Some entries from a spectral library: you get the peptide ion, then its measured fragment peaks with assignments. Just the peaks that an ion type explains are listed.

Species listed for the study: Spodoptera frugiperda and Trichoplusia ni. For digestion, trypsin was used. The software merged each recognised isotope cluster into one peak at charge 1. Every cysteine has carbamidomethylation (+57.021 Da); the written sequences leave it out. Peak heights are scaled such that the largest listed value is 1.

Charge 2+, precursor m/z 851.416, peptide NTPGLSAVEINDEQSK
  188.103 = 0.15 <a2>
  198.087 = 0.04 <b2-H2O>
  216.098 = 0.10 <b2>
  234.145 = 0.07 <y2>
  258.146 = 0.03 <int GLS>
  268.166 = 0.19 <int PGL>
  295.141 = 0.08 <b3-H2O>
  344.194 = 0.03 <y3-H2O>
  345.175 = 0.05 <y3-NH3>
  362.205 = 0.07 <y3>
  426.236 = 0.15 <int PGLSA>
  465.247 = 0.03 <b5-H2O>
  491.252 = 0.14 <y4>
  525.305 = 0.10 <int PGLSAV>
  552.276 = 0.03 <b6-H2O>
  606.273 = 0.10 <y5>
  703.289 = 0.04 <y6-NH3>
  720.318 = 0.32 <y6>
  794.391 = 0.03 <y15²⁺>
  816.371 = 0.03 <y7-NH3>
  833.402 = 0.30 <y7>
  842.419 = 0.02 <precursor-H2O²⁺>
  842.913 = 0.03 <precursor-NH3²⁺>
  944.435 = 0.10 <y8-H2O>
  962.444 = 0.55 <y8>
  1061.512 = 0.48 <y9>
  1114.536 = 0.03 <y10-H2O>
  1132.550 = 0.38 <y10>
  1201.577 = 0.04 <y11-H2O>
  1202.557 = 0.04 <y11-NH3>
  1219.582 = 0.69 <y11>
  1332.673 = 0.12 <y12>
  1389.687 = 0.25 <y13>
  1468.725 = 0.15 <y14-H2O>
  1486.740 = 1.00 <y14>
Match probability: 99%

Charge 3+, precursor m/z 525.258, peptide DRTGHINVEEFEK
  120.081 = 0.07 <imm. F>
  129.103 = 0.08 <y1-H2O>
  130.087 = 0.07 <y1-NH3>
  147.113 = 0.11 <y1>
  186.124 = 0.02 <int NV-CO>
  214.119 = 0.03 <int NV>
  228.135 = 0.04 <int IN>
  229.117 = 0.02 <int VE>
  249.124 = 0.01 <int EF-CO>
  255.110 = 0.01 <b2-NH3>
  258.145 = 0.06 <y2-H2O>
  272.136 = 0.01 <b2>
  276.155 = 0.05 <y2>
  277.120 = 0.03 <int EF>
  343.161 = 0.02 <int NVE>
  358.161 = 0.02 <int VEE>
  388.149 = 0.02 <int EEF-H2O>
  406.161 = 0.03 <int EEF>
  423.226 = 0.12 <y3>
  430.205 = 0.07 <b4>
  452.238 = 0.04 <int RTGH>
  472.205 = 0.04 <int NVEE>
  486.914 = 0.04 <y12³⁺>
  519.256 = 0.02 <precursor-H2O³⁺>
  534.258 = 0.02 <y4-H2O>
  539.269 = 0.43 <a5>
  550.240 = 0.02 <b5-NH3>
  552.268 = 0.10 <y4>
  567.264 = 1.00 <b5>
  649.809 = 0.04 <b11²⁺>
  652.352 = 0.12 <a6>
  663.300 = 0.04 <y5-H2O>
  680.349 = 0.16 <b6>
  681.310 = 0.20 <y5>
  705.818 = 0.01 <b12-NH3²⁺>
  766.394 = 0.04 <a7>
  777.367 = 0.02 <b7-NH3>
  780.379 = 0.20 <y6>
  794.390 = 0.59 <b7>
  865.464 = 0.12 <a8>
  877.395 = 0.06 <y7-NH3>
  893.460 = 0.19 <b8>
  894.422 = 0.50 <y7>
  994.507 = 0.05 <a9>
  1007.502 = 0.08 <y8>
  1022.502 = 0.25 <b9>
  1123.555 = 0.05 <a10>
  1151.546 = 0.52 <b10>
  1281.596 = 0.02 <b11-NH3>
  1427.661 = 0.05 <b12>
  1573.762 = 1.00 <precursor>
Match probability: 99%

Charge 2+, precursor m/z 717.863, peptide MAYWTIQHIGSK
  129.102 = 0.03 <y1-H2O>
  136.076 = 0.51 <imm. Y>
  147.114 = 0.04 <y1>
  159.092 = 0.16 <imm. W>
  175.090 = 0.24 <a2>
  203.086 = 0.35 <b2>
  251.149 = 0.02 <int HI>
  291.166 = 0.16 <y3>
  322.155 = 0.15 <int YW-CO>
  350.149 = 0.11 <int YW>
  366.149 = 0.29 <b3>
  379.209 = 0.08 <int IQH>
  404.251 = 0.09 <y4>
  480.259 = 0.08 <int TIQH>
  524.234 = 0.05 <a4>
  535.292 = 0.05 <y9²⁺>
  541.311 = 0.27 <y5>
  552.232 = 0.10 <b4>
  616.826 = 0.12 <y10²⁺>
  651.360 = 0.04 <y6-H2O>
  652.344 = 0.16 <y11²⁺>
  669.369 = 0.20 <y6>
  782.454 = 0.35 <y7>
  883.500 = 1.00 <y8>
  1069.577 = 0.37 <y9>
  1232.647 = 0.19 <y10>
Match probability: 99%